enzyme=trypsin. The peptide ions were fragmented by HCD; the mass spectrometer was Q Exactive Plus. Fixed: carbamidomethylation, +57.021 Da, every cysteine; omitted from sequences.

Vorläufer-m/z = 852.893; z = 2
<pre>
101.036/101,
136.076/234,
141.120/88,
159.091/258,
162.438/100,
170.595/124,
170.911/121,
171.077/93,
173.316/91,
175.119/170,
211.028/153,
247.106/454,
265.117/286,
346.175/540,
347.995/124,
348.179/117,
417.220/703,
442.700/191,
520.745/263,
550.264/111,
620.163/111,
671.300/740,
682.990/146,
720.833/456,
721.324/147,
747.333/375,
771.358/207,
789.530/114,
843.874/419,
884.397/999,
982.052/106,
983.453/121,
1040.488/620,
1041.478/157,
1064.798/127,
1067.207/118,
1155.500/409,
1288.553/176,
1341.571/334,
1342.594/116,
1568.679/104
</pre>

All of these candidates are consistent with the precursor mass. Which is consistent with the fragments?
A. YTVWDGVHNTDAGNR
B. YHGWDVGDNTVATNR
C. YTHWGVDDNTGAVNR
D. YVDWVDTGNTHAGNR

A - YTVWDGVHNTDAGNR.

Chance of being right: 99%
Ions assigned:
136.076 Y immonium
159.091 W immonium
175.119 y1
247.106 b2-H2O
265.117 b2
346.175 b3-H2O
417.220 y4
442.700 y8²⁺
520.745 y10²⁺
550.264 b4
671.300 y12²⁺
720.833 y13²⁺
747.333 y7
771.358 y14²⁺
843.874 precursor-H2O²⁺
884.397 y8
983.453 y9
1040.488 y10
1155.500 y11
1288.553 b11
1341.571 y12